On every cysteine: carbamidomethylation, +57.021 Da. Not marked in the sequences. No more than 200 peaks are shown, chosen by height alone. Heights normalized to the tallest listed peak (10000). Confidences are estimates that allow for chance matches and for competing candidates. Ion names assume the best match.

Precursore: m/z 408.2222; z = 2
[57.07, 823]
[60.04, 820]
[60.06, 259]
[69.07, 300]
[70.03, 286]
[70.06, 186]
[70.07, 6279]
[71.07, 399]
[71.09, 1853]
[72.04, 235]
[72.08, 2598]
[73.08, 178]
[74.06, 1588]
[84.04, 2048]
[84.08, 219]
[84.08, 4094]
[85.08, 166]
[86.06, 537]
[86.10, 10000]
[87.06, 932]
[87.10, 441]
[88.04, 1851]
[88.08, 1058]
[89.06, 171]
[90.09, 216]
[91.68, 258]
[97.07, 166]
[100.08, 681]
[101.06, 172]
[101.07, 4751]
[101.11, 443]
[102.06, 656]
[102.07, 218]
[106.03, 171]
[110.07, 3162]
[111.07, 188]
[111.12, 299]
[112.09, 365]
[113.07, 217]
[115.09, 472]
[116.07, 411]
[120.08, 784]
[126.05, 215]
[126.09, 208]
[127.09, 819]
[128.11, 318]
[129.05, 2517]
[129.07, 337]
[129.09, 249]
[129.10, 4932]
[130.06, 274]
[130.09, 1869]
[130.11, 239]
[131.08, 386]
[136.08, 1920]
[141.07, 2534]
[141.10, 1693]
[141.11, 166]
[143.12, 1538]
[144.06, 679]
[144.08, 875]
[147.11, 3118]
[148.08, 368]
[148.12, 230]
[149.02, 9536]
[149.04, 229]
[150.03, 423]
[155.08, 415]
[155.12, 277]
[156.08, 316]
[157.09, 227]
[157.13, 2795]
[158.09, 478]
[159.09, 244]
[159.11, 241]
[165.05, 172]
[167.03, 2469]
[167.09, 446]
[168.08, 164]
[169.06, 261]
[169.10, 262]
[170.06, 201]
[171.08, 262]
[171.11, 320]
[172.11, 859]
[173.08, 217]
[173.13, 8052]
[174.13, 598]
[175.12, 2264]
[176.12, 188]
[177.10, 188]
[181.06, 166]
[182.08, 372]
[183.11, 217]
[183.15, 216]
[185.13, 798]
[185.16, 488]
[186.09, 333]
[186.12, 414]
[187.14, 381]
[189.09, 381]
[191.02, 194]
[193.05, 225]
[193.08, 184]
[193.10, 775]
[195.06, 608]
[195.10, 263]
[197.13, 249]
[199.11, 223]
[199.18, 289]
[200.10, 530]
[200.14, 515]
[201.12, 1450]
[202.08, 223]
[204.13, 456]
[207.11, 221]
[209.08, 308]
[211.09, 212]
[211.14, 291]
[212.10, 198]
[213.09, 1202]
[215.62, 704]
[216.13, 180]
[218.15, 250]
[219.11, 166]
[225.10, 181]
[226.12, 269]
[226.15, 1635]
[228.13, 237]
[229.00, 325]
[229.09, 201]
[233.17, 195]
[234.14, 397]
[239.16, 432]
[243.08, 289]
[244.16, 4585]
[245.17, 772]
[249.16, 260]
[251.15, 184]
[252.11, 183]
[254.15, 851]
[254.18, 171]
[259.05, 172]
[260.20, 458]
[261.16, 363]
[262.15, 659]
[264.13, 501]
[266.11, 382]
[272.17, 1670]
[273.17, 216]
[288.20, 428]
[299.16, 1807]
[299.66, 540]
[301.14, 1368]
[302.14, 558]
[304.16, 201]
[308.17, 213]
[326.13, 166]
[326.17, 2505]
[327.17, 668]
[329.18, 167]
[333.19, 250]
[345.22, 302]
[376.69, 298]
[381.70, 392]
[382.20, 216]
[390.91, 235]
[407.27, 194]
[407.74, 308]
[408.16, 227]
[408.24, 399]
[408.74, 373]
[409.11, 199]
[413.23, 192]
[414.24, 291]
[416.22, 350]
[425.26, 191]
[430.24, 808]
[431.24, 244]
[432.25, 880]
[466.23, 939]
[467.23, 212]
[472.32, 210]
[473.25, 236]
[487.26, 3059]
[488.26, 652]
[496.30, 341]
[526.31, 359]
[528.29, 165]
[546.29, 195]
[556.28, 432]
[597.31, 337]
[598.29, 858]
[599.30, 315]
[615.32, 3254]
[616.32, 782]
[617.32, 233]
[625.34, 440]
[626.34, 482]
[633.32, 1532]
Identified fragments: 175.12 y1, 262.15 y2, 333.19 y3, 430.24 y4, 215.62 y4^2+, 487.26 y5, 615.32 y6, 308.17 y6^2+, 201.12 b2, 329.18 b3, 158.09 y1-17, 207.11 y4-17^2+, 597.31 y6-18, 598.29 y6-17, 299.16 y6-18^2+, 183.11 b2-18, 466.23 b5-17, 60.04 a1, 173.13 a2, 226.12 internal GPA, 70.07 imm P, 84.04 imm Q-17, 86.10 imm L/I, 101.07 imm Q, 112.09 imm R-17, 71.07 imm P 13C, 87.10 imm L/I 13C, 102.07 imm Q 13C, 174.13 a2 13C, 176.12 y1 13C, 299.66 y6-18^2+ 13C, 431.24 y4 13C, 467.23 b5-17 13C, 488.26 y5 13C, 599.30 y6-17 13C, 616.32 y6 13C, 617.32 y6 13C2
What it could be:
#1 SIQGPASR	tentative

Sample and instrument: Experimental condition: material: liver. Proteins were digested with trypsin. Fragmentation was done with HCD.